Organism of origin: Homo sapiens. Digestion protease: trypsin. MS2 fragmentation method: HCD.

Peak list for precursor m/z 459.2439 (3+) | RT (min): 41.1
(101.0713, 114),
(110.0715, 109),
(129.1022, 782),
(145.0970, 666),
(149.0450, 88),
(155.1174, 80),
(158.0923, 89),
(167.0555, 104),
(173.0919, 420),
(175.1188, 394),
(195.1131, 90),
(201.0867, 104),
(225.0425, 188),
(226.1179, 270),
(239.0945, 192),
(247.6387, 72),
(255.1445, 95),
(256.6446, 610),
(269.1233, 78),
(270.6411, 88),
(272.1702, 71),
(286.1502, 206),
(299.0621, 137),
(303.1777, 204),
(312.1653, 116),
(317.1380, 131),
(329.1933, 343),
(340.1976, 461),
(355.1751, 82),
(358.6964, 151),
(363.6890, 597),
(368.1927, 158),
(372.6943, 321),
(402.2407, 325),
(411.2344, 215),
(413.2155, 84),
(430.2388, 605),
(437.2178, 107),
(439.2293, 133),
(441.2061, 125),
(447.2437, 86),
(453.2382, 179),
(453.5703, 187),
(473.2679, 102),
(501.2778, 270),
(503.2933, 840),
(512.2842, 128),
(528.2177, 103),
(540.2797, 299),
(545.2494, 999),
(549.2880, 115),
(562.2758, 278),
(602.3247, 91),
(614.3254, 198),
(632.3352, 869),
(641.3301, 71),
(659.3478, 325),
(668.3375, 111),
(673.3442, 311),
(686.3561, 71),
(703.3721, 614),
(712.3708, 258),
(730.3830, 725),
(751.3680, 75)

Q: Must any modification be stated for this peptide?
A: Yes; carbamidomethylation on C2.

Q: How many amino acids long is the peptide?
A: Residue count: 11.

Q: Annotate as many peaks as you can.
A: 175.1188 is y1; 303.1777 is y2; 503.2933 is y4; 632.3352 is y5; 703.3721 is y6; 317.1380 is b2; 545.2494 is b4; 673.3442 is b5; 372.6943 is b6++; 437.2178 is b7++; 158.0923 is y1-NH3; 286.1502 is y2-NH3; 614.3254 is y5-H2O; 528.2177 is b4-NH3; 363.6890 is b6-H2O++; 453.2382 is parent-H2O+++; 453.5703 is parent-NH3+++; 173.0919 is int AE-CO; 201.0867 is int AE; 101.0713 is imm Q

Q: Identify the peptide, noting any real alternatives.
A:
#1 RC(+57.02)IDKAETVQR 99%

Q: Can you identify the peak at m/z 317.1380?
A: The ion b2 accounts for m/z 317.1380: the first 2 residues (RC), charge 1+.

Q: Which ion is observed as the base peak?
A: The peak at m/z 545.2494 is assigned to b4, which represents the first 4 residues (RCID), charge 1+.

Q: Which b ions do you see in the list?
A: b2, b4, b5, b6 and b7.